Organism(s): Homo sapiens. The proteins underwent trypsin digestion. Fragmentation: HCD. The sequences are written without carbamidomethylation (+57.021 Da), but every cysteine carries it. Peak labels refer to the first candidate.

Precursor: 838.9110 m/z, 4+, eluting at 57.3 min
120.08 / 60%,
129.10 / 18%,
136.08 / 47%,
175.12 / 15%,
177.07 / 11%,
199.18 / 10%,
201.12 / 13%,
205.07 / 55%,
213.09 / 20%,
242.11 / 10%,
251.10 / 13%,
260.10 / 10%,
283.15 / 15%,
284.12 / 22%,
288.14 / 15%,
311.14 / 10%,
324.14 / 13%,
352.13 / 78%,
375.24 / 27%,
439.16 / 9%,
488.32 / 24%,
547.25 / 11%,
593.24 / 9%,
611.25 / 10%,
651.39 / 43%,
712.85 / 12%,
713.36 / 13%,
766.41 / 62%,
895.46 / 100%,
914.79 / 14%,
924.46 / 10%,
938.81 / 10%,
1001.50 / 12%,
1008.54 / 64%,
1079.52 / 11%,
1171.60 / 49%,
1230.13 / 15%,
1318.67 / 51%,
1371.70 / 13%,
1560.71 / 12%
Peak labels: 120.08: immonium F | 136.08: immonium Y | 175.12: y1 | 177.07: a2 | 201.12: int TV | 205.07: b2 | 213.09: int PD | 283.15: int FY-CO | 284.12: int APD | 288.14: b3-CH4SO | 311.14: int FY | 324.14: a3 | 352.13: b3 | 375.24: y3 | 439.16: b4 | 488.32: y4 | 547.25: b6-CH4SO | 593.24: b6-H2O | 611.25: b6 | 651.39: y5 | 766.41: y6 | 895.46: y7 | 914.79: y22^3 | 1008.54: y8 | 1171.60: y9 | 1230.13: y19^2 | 1318.67: y10 | 1371.70: y22^2
Proposed peptide: M(ox)GFSTAPDAPYTHWKQTVFYLEDYLTVR (prob. 90%)
Calculated monoisotopic mass: 3351.5911 Da; Precursor error: +7.1 ppm